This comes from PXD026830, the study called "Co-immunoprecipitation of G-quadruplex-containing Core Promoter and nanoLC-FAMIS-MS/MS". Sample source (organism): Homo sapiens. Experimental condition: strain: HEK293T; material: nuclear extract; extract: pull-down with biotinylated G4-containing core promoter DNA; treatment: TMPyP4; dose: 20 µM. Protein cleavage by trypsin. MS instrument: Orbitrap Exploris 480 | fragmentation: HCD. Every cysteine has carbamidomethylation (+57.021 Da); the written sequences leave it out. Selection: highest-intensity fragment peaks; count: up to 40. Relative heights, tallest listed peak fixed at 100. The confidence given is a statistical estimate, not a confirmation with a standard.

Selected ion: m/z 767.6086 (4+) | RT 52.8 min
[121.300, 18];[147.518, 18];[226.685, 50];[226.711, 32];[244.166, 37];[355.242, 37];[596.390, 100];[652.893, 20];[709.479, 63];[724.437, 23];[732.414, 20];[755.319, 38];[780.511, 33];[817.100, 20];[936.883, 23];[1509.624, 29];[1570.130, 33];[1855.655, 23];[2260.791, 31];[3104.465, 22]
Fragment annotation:
y(2)+	244.166
b(6)+	596.390
b(7)+	709.479
b(7)++	355.242
b(8)+	780.511
Putative peptide: RLAALALASSENSSSTPEECEEM(ox)SEKPK
Estimated confidence: low, 60%